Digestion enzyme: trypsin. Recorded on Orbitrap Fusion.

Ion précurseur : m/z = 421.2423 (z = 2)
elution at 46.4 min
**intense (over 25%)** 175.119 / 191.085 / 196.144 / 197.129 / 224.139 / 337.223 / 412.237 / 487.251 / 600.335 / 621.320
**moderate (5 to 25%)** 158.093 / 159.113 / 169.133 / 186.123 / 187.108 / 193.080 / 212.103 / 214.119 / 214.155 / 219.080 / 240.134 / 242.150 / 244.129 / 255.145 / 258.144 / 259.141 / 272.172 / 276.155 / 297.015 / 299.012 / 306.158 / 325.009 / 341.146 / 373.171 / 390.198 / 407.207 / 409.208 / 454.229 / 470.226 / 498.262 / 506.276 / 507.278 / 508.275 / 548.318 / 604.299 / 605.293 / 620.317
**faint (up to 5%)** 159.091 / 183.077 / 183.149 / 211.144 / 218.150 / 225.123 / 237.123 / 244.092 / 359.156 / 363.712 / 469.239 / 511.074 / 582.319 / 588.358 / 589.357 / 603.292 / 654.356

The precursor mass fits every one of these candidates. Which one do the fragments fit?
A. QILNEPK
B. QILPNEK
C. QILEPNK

B. A count of matched b and y ions gives 4 for A, 6 for B and 4 for C.

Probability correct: 98%
Peaks accounted for:
487.251: y4
412.237: prec-H2O++
600.335: y5
337.223: b3-H2O
224.139: b2-H2O
341.146: int(PNE)
214.155: a2
390.198: y3
212.103: int(PN)
258.144: y2-H2O
244.129: y4++
276.155: y2
373.171: y3-NH3
548.318: b5-H2O
470.226: y4-NH3
242.150: b2
454.229: int(LPNE)
225.123: b2-NH3
469.239: y4-H2O
211.144: int(LP)
582.319: y5-H2O
244.092: int(NE)
183.149: int(LP-CO)